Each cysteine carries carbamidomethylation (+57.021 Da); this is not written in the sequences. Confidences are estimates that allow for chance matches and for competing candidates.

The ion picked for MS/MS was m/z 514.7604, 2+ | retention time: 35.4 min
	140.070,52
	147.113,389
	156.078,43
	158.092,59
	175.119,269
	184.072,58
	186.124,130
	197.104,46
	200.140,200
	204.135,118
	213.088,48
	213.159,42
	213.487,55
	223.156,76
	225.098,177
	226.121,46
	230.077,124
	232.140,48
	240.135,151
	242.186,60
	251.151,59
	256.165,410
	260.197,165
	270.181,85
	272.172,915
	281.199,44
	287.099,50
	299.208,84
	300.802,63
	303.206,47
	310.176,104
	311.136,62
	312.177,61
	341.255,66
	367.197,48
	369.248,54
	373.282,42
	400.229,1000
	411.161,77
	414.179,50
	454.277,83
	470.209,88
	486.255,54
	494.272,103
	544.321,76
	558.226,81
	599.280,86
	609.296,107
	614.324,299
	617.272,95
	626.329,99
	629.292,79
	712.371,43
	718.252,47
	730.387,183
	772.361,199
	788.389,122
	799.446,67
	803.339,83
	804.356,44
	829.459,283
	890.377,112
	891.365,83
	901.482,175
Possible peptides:
1. NDGKVDPAGR [very high, 99%]
Modifications: none; Theoretical neutral mass: 1027.5047 Da; Mass error: +1.5 ppm; Share of listed intensity explained: 24%; Source protein: Regucalcin (Rgn, Q03336); Location: 103-112; Observed mass: 1027.506 Da
Fragment assignments: y1-NH3 158.09; y1 175.12; b2 230.08; y2 232.14; b3 287.10; y4 400.23; y6 614.32; b6 629.29; y8 799.45

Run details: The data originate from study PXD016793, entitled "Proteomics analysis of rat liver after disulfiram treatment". The sample material stems from Rattus norvegicus. Proteins were digested with trypsin. Precursors were fragmented using HCD; instrument: Q Exactive.